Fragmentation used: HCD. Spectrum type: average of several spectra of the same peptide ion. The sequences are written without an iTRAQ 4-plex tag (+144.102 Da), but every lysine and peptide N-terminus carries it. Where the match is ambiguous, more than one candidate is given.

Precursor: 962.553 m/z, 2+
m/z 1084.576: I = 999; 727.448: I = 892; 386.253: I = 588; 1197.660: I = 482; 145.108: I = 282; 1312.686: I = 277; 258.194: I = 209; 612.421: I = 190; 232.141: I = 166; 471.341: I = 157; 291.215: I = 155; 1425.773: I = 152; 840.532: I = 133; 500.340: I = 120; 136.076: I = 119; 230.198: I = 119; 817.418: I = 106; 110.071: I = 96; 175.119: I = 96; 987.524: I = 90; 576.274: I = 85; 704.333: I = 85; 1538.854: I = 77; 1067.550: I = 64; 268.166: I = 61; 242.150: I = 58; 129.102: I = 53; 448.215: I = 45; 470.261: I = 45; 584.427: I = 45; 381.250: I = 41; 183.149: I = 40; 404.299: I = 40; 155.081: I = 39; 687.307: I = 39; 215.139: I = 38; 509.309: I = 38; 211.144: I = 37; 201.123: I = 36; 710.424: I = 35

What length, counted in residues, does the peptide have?
17 residues.

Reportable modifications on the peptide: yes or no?
No, nothing to report.

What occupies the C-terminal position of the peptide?
Arginine, symbol R.

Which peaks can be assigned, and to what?
y1 175.119 | y2 232.141 | y4 448.215 | y6 576.274 | y7 704.333 | y8 817.418 | y10 987.524 | y11 1084.576 | y12 1197.660 | y13 1312.686 | y14 1425.773 | y15 1538.854 | b1 258.194 | b2 386.253 | b4 612.421 | b5 727.448 | b6 840.532 | y7-NH3 687.307 | y11-NH3 1067.550 | b5-NH3 710.424 | a1 230.198 | a3 471.341 | a4 584.427 | PG internal 155.081 | LP-CO internal 183.149 | LP internal 211.144 | QL internal 242.150 | LPG internal 268.166 | LPGI internal 381.250 | QLLD internal 470.261 | PGIIQ internal 509.309 | cleaved tag 145.108

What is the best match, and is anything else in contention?
IQLLDLPGIIQGASEGR (99%)

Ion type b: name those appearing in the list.
b1, b2, b4, b5 and b6.